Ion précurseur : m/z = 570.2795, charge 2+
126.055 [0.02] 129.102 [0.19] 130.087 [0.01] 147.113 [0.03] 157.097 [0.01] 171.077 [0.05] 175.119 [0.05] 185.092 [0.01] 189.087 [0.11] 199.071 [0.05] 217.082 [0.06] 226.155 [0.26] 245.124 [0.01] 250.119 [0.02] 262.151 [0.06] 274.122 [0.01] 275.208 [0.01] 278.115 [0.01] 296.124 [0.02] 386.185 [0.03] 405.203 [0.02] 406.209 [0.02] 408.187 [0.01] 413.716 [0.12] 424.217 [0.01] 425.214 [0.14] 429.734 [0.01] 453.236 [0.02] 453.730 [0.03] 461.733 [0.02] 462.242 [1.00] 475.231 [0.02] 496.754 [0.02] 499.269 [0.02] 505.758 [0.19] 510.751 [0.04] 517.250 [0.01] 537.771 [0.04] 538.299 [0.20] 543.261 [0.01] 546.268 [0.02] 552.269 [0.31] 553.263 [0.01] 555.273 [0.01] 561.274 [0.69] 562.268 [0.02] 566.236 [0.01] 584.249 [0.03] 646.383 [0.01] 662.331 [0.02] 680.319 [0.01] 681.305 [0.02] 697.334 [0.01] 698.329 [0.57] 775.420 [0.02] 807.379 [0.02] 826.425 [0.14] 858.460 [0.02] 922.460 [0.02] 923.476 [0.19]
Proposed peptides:
1) ESPKC[Carbamidomethyl]LYSR (0.99)
Chemical formula: C48H78N14O16S
Theoretical neutral mass: 1138.5441 Da
Precursor error: +0.3 ppm
Bonds covered: 8 of 8
Stretches of unproven order: none
What each peak is:
126.055 [0.02][unassigned] 129.102 [0.19][unassigned] 130.087 [0.01][unassigned] 147.113 [0.03][unassigned] 157.097 [0.01][SP-CO internal] 171.077 [0.05][unassigned] 175.119 [0.05][y1] 185.092 [0.01][SP internal] 189.087 [0.11][a2] 199.071 [0.05][b2-H2O] 217.082 [0.06][b2] 226.155 [0.26][PK internal] 245.124 [0.01][y2-NH3] 250.119 [0.02][unassigned] 262.151 [0.06][y2] 274.122 [0.01][C[Carbamidomethyl]L internal] 275.208 [0.01][unassigned] 278.115 [0.01][unassigned] 296.124 [0.02][b3-H2O] 386.185 [0.03][PKC[Carbamidomethyl] internal] 405.203 [0.02][y6-NH3 2+] 406.209 [0.02][unassigned] 408.187 [0.01][y3-NH3] 413.716 [0.12][y6 2+] 424.217 [0.01][b4-H2O] 425.214 [0.14][y3] 429.734 [0.01][unassigned] 453.236 [0.02][y7-H2O 2+] 453.730 [0.03][y7-NH3 2+] 461.733 [0.02][unassigned] 462.242 [1.00][y7 2+] 475.231 [0.02][unassigned] 496.754 [0.02][y8-H2O 2+] 499.269 [0.02][PKC[Carbamidomethyl]L internal] 505.758 [0.19][y8 2+] 510.751 [0.04][unassigned] 517.250 [0.01][unassigned] 537.771 [0.04][unassigned] 538.299 [0.20][y4] 543.261 [0.01][unassigned] 546.268 [0.02][unassigned] 552.269 [0.31][unassigned] 553.263 [0.01][unassigned] 555.273 [0.01][unassigned] 561.274 [0.69][p-H2O 2+] 562.268 [0.02][unassigned] 566.236 [0.01][unassigned] 584.249 [0.03][b5-H2O] 646.383 [0.01][unassigned] 662.331 [0.02][PKC[Carbamidomethyl]LY internal] 680.319 [0.01][y5-H2O] 681.305 [0.02][y5-NH3] 697.334 [0.01][b6-H2O] 698.329 [0.57][y5] 775.420 [0.02][unassigned] 807.379 [0.02][unassigned] 826.425 [0.14][y6] 858.460 [0.02][unassigned] 922.460 [0.02][unassigned] 923.476 [0.19][y7]

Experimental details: Recorded for this sample: run type: standard. Frag. method: HCD. Sample: chemically synthesised peptides.